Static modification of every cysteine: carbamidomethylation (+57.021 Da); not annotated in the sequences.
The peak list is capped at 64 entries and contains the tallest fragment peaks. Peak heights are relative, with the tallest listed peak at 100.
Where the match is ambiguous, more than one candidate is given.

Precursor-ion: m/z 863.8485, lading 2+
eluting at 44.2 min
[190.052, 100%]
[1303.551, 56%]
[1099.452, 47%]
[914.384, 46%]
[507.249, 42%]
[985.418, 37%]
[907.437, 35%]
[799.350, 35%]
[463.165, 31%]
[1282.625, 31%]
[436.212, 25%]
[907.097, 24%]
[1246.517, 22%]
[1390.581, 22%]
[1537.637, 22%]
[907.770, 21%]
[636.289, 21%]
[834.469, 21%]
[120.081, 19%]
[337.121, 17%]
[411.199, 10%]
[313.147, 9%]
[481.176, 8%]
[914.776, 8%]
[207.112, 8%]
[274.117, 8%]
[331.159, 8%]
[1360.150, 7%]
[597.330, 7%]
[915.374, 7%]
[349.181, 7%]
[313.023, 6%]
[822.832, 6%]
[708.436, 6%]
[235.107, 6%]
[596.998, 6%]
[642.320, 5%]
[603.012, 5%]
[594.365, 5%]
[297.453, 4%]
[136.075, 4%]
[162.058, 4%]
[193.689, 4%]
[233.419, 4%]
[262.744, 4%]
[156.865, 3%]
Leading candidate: [+42.0106]-M[+15.9949]FSGFNADYEASSSR
Certainty: almost certain
PTMs: acetylation on the N-terminus and oxidation on M1
Calculated monoisotopic mass: 1725.6941 Da
Cleavages seen: 12 of 14
Protein match: Protein c-Fos (FOS, P01100)
Position in protein: 2-16
Measured neutral mass: 1725.682 Da
Residues the ladder does not order: S13-R15
Peak identities:
m/z 120.081: immonium F
m/z 136.075: immonium Y
m/z 162.058: a1+
m/z 190.052: b1+
m/z 207.112: FS-CO internal
m/z 235.107: FS internal
m/z 337.121: b2+
m/z 349.181: y3+
m/z 436.212: y4+
m/z 463.165: b4-H2O+
m/z 481.176: b4+
m/z 507.249: y5+
m/z 636.289: y6+
m/z 799.350: y7+
m/z 914.384: y8+
m/z 985.418: y9+
m/z 1099.452: y10+
m/z 1246.517: y11+
m/z 1303.551: y12+
m/z 1390.581: y13+
m/z 1537.637: y14+

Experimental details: Species: Homo sapiens. The proteins were cleaved with trypsin. Fragmentation by HCD.